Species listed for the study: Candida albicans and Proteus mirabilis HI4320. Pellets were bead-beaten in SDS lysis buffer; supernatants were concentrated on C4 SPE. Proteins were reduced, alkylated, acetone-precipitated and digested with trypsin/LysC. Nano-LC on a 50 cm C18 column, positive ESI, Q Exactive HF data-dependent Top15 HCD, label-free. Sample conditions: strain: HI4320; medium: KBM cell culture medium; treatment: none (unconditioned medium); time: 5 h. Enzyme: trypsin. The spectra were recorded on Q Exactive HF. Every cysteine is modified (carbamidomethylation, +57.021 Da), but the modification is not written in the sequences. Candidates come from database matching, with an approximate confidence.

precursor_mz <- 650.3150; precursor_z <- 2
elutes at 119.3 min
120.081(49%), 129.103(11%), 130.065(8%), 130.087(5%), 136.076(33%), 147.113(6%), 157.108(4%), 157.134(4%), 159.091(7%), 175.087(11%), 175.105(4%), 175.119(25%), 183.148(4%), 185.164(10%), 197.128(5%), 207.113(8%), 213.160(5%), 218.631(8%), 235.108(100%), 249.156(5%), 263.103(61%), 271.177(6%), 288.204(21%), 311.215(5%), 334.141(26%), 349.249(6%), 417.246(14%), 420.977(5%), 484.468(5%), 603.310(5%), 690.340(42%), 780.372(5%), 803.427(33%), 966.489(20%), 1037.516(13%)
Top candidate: DFAYLSADELR (0.99)
Theoretical neutral mass: 1298.6143 Da
Precursor mass error: +0.9 ppm
Intensity explained: 78%
Protein: Chromosome partition protein (mukB, B4ET39)
Position in protein: 1137-1147
Species: Proteus mirabilis
Peak annotations: imm. F (120.081), imm. Y (136.076), y1-H2O (157.108), y1 (175.119), a2 (235.108), b2 (263.103), y2-NH3 (271.177), y2 (288.204), b3 (334.141), y3 (417.246), y5 (603.310), y6 (690.340), y7 (803.427), y8 (966.489), y9 (1037.516)